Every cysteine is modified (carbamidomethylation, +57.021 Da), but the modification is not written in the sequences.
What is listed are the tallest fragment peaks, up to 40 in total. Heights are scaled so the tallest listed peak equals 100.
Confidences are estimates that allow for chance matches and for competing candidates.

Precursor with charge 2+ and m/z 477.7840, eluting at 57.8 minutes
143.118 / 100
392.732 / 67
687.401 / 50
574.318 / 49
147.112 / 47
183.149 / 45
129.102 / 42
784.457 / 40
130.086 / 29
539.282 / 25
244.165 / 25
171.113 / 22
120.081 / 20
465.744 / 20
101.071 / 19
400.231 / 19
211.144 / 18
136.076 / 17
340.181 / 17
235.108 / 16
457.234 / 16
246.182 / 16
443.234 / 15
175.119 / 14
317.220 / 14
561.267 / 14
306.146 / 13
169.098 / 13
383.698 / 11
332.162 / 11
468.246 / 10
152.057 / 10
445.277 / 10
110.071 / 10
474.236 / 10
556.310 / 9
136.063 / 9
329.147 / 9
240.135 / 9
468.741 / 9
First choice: GLPLEQAVK
Match confidence: 99%
Close rivals: none in contention
PTMs: none
Monoisotopic mass: 953.5546 Da
Error: -1.2 ppm
Share of listed intensity explained: 68%
Bonds covered: 7 of 8
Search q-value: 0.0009
From protein: C-terminal processing peptidase (ctpA, Q1LRU0)
Order not shown by the fragments: G1-L2
Peak labels: 147.11 = y1; 246.18 = y2; 317.22 = y3; 445.28 = y4; 574.32 = y5; 687.40 = y6; 784.46 = y7; 392.73 = y7^2+; 171.11 = b2; 129.10 = y1-H2O; 130.09 = y1-NH3; 556.31 = y5-H2O; 143.12 = a2; 183.15 = internal-LP-CO; 211.14 = internal-LP; 329.15 = internal-EQA; 468.25 = internal-PLEQ; 539.28 = internal-PLEQA; 101.07 = immonium Q

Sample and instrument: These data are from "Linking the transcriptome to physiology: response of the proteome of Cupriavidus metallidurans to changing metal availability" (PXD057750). Source organism: Cupriavidus metallidurans CH34. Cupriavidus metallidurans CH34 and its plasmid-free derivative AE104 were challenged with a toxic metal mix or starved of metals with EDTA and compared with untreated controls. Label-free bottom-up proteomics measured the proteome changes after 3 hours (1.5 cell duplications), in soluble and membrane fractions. Sample conditions: medium: Tris-buffered mineral salt medium with sodium gluconate. The proteins were cleaved with trypsin. Instrument: Orbitrap Exploris 480 (fragmentation by HCD).